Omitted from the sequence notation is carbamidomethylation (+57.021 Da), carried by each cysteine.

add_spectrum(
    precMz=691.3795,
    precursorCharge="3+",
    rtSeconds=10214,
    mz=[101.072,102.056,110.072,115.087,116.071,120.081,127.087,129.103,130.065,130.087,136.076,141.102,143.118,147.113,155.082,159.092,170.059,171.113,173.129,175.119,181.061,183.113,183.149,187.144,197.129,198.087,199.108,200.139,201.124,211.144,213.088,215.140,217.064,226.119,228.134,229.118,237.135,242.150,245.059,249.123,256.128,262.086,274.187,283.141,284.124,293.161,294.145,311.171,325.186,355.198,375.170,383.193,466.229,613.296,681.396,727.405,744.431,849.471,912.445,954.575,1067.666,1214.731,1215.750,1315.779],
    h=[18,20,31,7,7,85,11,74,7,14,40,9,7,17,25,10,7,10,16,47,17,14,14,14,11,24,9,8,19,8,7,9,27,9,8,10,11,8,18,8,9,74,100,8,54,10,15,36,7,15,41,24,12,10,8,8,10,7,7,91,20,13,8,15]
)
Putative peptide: M(ox)NLPGEVTFLPLNKLDVR
ID confidence: 0.99
Mods: oxidation on M1; Molecular formula: C93H154N24O27S; Precursor mass error: +1.5 ppm; Bond coverage: 9 of 17; Source protein: Structural maintenance of chromosomes protein 3 (SMC3, Q9UQE7); Position in protein: 579-596; Species: Homo sapiens; Precursor neutral mass: 2071.117 Da
Peak identities: 274.19 -> y_2, 954.58 -> y_8, 120.08 -> immonium F, 262.09 -> b_2, 284.12 -> int. PGE, 175.12 -> y_1, 375.17 -> b_3, 311.17 -> b_3-CH4SO, 155.08 -> int. PG, 198.09 -> b_2-CH4SO, 383.19 -> int. PGEV, 1067.67 -> y_9, 102.06 -> immonium E, 201.12 -> int. VT, 245.06 -> b_2-NH3, 173.13 -> int. VT-CO, 1315.78 -> y_11, 183.15 -> int. LP-CO, 183.11 -> int. VT-H2O, 1214.73 -> y_10, 127.09 -> int. PG-CO, 744.43 -> y_6, 229.12 -> int. EV, 211.14 -> int. LP, 228.13 -> int. NL, 681.40 -> int. PLNKLD, 249.12 -> int. TF, 727.41 -> y_6-NH3, 200.14 -> int. NL-CO, 325.19 -> int. NLP

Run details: Derived from Homo sapiens. Recorded for this sample: material: peripheral blood mononuclear cells; treatment: inflammatory stimulation; extract: nuclear proteins; method: Q Exactive LC-MS/MS. The peptides come from proteins digested with trypsin. Fragmentation: HCD.